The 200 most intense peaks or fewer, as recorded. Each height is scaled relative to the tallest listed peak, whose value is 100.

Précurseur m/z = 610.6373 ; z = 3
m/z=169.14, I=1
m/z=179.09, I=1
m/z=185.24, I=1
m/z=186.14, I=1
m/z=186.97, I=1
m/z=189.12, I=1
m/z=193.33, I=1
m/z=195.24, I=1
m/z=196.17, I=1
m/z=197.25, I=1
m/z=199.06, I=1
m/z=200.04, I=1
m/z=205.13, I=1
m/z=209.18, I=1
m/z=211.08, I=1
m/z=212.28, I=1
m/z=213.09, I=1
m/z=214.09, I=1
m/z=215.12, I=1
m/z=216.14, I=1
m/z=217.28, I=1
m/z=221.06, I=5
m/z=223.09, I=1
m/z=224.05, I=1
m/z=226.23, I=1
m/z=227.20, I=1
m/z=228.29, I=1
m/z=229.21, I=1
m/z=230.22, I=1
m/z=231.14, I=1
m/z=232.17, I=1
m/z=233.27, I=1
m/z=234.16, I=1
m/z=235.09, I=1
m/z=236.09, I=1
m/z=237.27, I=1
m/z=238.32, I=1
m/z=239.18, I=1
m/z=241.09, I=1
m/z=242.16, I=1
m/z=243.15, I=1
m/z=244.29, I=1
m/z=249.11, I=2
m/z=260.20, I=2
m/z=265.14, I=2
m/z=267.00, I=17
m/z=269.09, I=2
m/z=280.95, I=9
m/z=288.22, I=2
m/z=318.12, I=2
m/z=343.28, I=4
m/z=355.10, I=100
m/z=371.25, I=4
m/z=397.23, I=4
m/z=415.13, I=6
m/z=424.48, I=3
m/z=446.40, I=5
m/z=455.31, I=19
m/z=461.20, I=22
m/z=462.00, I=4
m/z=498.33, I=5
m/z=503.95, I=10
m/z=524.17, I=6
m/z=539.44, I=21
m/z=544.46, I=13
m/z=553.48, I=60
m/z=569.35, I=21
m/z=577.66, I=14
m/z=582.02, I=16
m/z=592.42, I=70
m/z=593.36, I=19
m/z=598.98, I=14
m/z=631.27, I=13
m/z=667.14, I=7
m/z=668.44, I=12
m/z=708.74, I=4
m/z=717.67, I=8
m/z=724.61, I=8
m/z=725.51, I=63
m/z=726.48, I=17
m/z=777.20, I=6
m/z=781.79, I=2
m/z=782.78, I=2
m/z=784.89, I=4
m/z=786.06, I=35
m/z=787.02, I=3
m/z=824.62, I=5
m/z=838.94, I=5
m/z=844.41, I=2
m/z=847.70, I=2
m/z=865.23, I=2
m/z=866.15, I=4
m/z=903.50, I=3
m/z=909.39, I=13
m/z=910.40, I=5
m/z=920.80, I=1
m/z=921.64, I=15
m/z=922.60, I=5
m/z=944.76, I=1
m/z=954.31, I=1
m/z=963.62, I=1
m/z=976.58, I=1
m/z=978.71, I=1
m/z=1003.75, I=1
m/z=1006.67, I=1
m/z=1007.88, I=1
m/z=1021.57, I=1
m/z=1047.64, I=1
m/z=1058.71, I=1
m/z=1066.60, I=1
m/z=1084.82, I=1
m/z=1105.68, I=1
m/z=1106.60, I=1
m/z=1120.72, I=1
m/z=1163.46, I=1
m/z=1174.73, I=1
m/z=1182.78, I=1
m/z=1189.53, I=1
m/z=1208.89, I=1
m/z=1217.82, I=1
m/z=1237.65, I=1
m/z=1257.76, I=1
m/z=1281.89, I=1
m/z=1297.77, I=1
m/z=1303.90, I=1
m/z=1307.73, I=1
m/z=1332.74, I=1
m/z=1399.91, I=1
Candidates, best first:
* VC(+57.02)HK(+8.01)DTC(+57.02)PVGVATQNK(+8.01) (prob. 99%)
Calculated mass: 1828.8895 Da | Matched intensity: 52% | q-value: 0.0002 | From protein: Glutamate synthase, large subunit (gltB, A0A0H3KEH4) | Location: 1104-1119 | Species: Staphylococcus aureus | Residues the ladder does not order: H3-K4, D5-C7, T13-K16
Peak labels:
498.33	y4
569.35	y5 +A
668.44	y6 +V
725.51	y7 +G
824.62	y8 +V
921.64	y9 +P
461.20	y9²⁺
786.06	y14²⁺
866.15	y15²⁺ +C(+57.02)
577.66	y15³⁺
260.20	b2 +VC(+57.02)
267.00	b4²⁺ +HK(+8.01)
909.39	b7 +DTC(+57.02)
455.31	b7²⁺
503.95	b8²⁺ +P
553.48	b9²⁺ +V
582.02	b10²⁺ +G
667.14	b12²⁺ +VA
903.50	y9-H2O
544.46	b9-H2O²⁺
631.27	b5-NH3 or b11²⁺
717.67	y13²⁺ or b13²⁺
726.48	y7+i
910.40	b7+i
922.60	y9+i

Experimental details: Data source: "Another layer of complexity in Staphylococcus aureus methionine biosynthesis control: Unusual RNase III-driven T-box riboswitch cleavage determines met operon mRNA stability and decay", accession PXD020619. Sample from Staphylococcus aureus subsp. aureus str. Newman. Sample details: strain: Newman; material: cells; medium: chemically defined medium without methionine; treatment: methionine addition after methionine deprivation; dose: 10 mM methionine. The proteins had been digested by trypsin. MS2 resolution: low (0.5 m/z tolerance).